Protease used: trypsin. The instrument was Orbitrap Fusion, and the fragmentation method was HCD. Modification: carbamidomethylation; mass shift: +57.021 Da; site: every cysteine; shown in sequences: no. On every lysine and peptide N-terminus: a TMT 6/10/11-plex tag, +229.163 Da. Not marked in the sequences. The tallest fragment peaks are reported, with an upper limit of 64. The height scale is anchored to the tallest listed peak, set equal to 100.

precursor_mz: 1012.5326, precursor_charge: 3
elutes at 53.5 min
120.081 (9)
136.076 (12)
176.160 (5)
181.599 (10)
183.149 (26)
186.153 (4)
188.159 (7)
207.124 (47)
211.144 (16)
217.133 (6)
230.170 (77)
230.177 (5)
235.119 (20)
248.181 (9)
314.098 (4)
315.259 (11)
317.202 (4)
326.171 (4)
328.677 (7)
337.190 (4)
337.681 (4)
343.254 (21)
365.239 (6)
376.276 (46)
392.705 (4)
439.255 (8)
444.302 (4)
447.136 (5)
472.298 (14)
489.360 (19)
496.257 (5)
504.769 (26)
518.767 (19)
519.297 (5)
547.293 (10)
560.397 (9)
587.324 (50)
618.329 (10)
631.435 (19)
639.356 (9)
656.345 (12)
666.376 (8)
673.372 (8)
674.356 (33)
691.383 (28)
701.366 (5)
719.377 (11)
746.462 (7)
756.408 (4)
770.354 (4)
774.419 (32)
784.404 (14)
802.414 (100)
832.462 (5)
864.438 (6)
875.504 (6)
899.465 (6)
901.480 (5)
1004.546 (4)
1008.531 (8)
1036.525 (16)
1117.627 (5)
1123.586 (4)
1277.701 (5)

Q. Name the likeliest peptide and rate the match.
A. IEDSQPHIPLIDDTDLEEDAALK
Reliability: firm
Other contenders: -

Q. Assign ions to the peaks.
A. 183.149 -> internal IP-28; 207.124 -> internal PH-28; 211.144 -> internal IP; 230.170 -> cleaved tag; 235.119 -> internal PH; 315.259 -> a(1); 343.254 -> b(1); 376.276 -> y(1); 439.255 -> internal PLID; 444.302 -> a(2); 447.136 -> internal DDTD; 472.298 -> b(2); 489.360 -> y(2); 518.767 -> b(7)^2; 560.397 -> y(3); 587.324 -> b(3); 631.435 -> y(4); 656.345 -> b(4)-18; 674.356 -> b(4); 746.462 -> y(5); 774.419 -> a(5); 784.404 -> b(5)-18; 802.414 -> b(5); 875.504 -> y(6); 899.465 -> b(6); 1004.546 -> y(7); 1008.531 -> a(7); 1036.525 -> b(7); 1117.627 -> y(8)

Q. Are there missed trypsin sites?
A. No missed sites.